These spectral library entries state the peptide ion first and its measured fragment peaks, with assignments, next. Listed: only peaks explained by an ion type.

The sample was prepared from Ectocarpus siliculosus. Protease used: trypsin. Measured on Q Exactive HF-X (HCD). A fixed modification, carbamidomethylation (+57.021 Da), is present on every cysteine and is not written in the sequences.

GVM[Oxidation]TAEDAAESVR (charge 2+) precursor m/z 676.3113
[129.103,1000] a2
[876.403,684] y8
[1048.493,676] y10
[947.449,531] y9
[157.098,449] b2
[304.133,404] b3
[747.365,404] y7
[632.339,310] y6
[175.120,285] y1
[589.263,167] y11-H2O^2
[361.219,160] y3
[458.208,119] b5-H2O
[490.263,110] y4
[858.395,108] y8-H2O
[240.135,97] b3-CH4SO
[316.153,82] ESV internal
Chance of being right: 0.99

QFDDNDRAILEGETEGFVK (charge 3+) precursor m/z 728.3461
[722.344,1000] p-H2O^3
[866.427,625] y8
[945.367,510] b8-NH3
[1058.451,492] b9-NH3
[954.455,434] y17^2
[995.469,414] y9
[680.363,261] y6
[886.890,246] b16-H2O^2
[1108.549,229] y10
[450.274,219] y4
[248.139,207] a2
[246.180,175] y2
[1171.539,173] b10-NH3
[858.386,164] b15-H2O^2
[579.314,152] y5
[611.320,150] y11^2
[960.431,140] b17-H2O^2
[874.321,139] b7-NH3
[1027.992,133] y18^2
Chance of being right: 0.99

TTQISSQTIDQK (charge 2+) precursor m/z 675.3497
[906.454,1000] y8
[101.072,686] immonium Q
[313.151,525] b3-H2O
[1019.539,506] y9
[390.199,378] y3
[331.161,360] b3
[275.172,343] y2
[185.093,337] b2-H2O
[175.107,312] a2
[565.297,290] y10-H2O^2
[819.422,287] y7
[203.103,245] b2
[130.087,230] y1-NH3
[214.156,213] QI-CO internal
[604.332,205] y5
[258.145,201] y2-NH3
[129.103,180] y1-H2O
[230.114,147] TQ internal
[1147.595,143] y10
[147.113,134] y1
[1130.566,116] y10-NH3
[503.284,114] y4
[257.161,112] y2-H2O
[444.250,104] b4
[242.150,95] QI internal
[732.389,69] y6
[889.440,59] y8-H2O M+1
[404.178,58] SSQT internal
[888.444,57] y8-H2O
[202.119,53] TQ-CO internal
[416.251,44] a4
[715.363,39] y6-NH3
[1002.510,37] y9-NH3
[212.103,35] TQ-H2O internal
[373.174,35] y3-NH3
[216.098,33] SQ internal
[1001.524,32] y9-H2O
[714.377,31] y6-H2O
[531.282,30] b5
Chance of being right: 0.99

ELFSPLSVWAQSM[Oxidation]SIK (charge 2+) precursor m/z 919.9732
[966.473,1000] y8
[243.134,889] b2
[215.139,778] a2
[1362.713,732] y12
[1152.575,589] y10
[780.392,455] y7
[1298.714,449] y12-CH4SO
[902.474,436] y8-CH4SO
[1065.546,363] y9
[183.150,294] PL-CO internal
[235.108,278] FS internal
[681.859,272] y12^2
[390.203,254] b3
[298.176,252] SPL internal
[1088.574,251] y10-CH4SO
[581.298,248] y5
[459.225,244] b4-H2O
[709.356,241] y6
[280.166,218] SPL-H2O internal
[207.113,215] FS-CO internal
[1449.738,209] y13
[211.144,185] PL internal
[716.393,181] y7-CH4SO
[477.234,158] b4
[372.193,156] b3-H2O
[1385.747,136] y13-CH4SO
[1001.547,127] y9-CH4SO
[1265.667,123] y11
[225.123,115] b2-H2O
[347.228,103] y3
[147.113,99] y1
[185.093,97] SP internal
[129.103,93] y1-H2O
[397.246,93] PLSV internal
[217.098,93] FS-H2O internal
[556.275,81] b5-H2O
[159.092,75] immonium W
[494.265,71] y4
[517.300,71] y5-CH4SO
[725.876,68] y13^2 M+1
[201.124,67] LS internal
[385.210,66] SPLS internal
[855.455,62] y15^2
[725.378,60] y13^2
[673.353,58] y12-NH3^2
Chance of being right: 0.99